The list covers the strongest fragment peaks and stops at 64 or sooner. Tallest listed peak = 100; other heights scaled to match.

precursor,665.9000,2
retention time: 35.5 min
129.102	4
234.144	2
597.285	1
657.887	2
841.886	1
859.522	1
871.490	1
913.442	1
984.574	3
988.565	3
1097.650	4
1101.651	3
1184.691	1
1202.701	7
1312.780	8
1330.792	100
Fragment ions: 1330.79 = precursor, 1202.70 = y11, 129.10 = y1-H2O, 1097.65 = b10, 1101.65 = y10, 988.57 = y9, 984.57 = b9, 234.14 = y2, 859.52 = y8, 871.49 = b8, 1184.69 = b11
Candidates: {"KTIEEAKAIISK": "99%"}
Modifications: none; Theoretical neutral mass: 1329.7868 Da; Share of listed intensity explained: 91%; Bonds covered: 8 of 11; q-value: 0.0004; Order not shown by the fragments: E5-A8

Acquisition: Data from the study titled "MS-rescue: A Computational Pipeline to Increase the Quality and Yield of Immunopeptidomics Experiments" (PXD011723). Material from Homo sapiens was analysed. Sample conditions: strain: Jurkat; material: cells; health: T-cell acute lymphoblastic leukemia; treatment: lysis with Triton X-100; dose: 0.113% (w/v); detergent concentration: high relative to critical micelle concentration; extract: HLA class I immunoprecipitation (W6/32); fraction: pooled odd fractions. Data were acquired on peptides that had not been treated with a protease. Which instrument? Orbitrap Fusion Lumos.